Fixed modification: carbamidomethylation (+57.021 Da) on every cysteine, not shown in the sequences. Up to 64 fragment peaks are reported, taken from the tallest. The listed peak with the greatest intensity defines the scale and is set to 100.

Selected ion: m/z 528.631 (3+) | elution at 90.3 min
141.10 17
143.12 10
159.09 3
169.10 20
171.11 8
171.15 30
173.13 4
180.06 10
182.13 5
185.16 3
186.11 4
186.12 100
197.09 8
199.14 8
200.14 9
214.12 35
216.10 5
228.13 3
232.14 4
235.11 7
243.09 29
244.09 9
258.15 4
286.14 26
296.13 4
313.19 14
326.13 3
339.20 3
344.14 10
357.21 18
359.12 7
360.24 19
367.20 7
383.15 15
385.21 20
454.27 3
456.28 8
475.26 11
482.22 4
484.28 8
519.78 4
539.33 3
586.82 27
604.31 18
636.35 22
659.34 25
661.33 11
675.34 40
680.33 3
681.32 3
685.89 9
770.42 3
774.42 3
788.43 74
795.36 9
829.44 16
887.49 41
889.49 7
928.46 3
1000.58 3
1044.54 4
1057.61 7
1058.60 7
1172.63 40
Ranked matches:
#1 NVVVN[+0.9840]GLVLAEDGRK	confident
Modifications: deamidation on N5 | Chemical formula: C68H118N20O23 | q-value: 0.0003 | From protein: Isoleucine--tRNA ligase (ileS, Q6MKX0) | Position in protein: 589-603 | Organism: Bdellovibrio bacteriovorus | Observed mass: 1582.871 Da
Peaks accounted for: 143.12 [internal-GL-CO]; 171.11 [internal-GL]; 171.15 [internal-VV-CO]; 186.12 [a(2)+]; 197.09 [b(2)-NH3+]; 199.14 [internal-VV]; 214.12 [b(2)+]; 286.14 [internal-N[+0.9840]GL]; 313.19 [b(3)+]; 360.24 [y(3)+]; 385.21 [internal-VN[+0.9840]GL]; 475.26 [y(4)+]; 586.82 [y(11)++]; 604.31 [y(5)+]; 636.35 [y(12)++]; 675.34 [y(6)+]; 685.89 [y(13)++]; 770.42 [y(7)-H2O+]; 788.43 [y(7)+]; 887.49 [y(8)+]; 1000.58 [y(9)+]; 1057.61 [y(10)+]; 1058.60 [y(10)+ M+1]; 1172.63 [y(11)+]

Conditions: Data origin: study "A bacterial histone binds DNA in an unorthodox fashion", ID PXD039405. Experimental condition: organism: Bdellovibrio bacteriovorus; material: cells; extract: whole cell extract; method: Q Exactive, HCD, 120 min gradient. Enzyme used for proteolysis: trypsin. For these spectra the fragmentation method was HCD.